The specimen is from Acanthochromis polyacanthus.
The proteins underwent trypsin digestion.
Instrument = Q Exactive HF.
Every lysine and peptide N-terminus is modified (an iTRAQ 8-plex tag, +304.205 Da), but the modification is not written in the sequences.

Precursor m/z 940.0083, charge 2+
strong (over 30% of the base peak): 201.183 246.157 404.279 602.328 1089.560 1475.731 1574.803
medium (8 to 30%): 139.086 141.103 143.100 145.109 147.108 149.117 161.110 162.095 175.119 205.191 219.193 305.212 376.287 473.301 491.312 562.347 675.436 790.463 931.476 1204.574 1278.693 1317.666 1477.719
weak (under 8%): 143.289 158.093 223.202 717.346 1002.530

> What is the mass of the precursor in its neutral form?
The neutral mass is 1878.002 Da, from (m/z − 1.00728) × 2.

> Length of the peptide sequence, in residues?
15 residues long.

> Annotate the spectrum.
- 158.093: y1-NH3
- 175.119: y1
- 246.157: y2
- 305.212: whole tag
- 376.287: a1
- 404.279: b1
- 473.301: b2-H2O
- 491.312: b2
- 562.347: b3
- 602.328: y5
- 675.436: b4
- 717.346: y6
- 790.463: b5
- 931.476: y8
- 1002.530: y9
- 1089.560: y10
- 1204.574: y11
- 1317.666: y12
- 1475.731: y14

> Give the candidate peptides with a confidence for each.
VSALDSATLDQVEAR
Assignment confidence: 0.99

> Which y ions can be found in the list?
y1, y2, y5, y6, y8, y9, y10, y11, y12 and y14.

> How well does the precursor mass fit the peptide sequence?
That is an error of +1.0 ppm, since the calculated m/z is 940.0073.

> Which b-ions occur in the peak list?
b1, b2, b3, b4 and b5.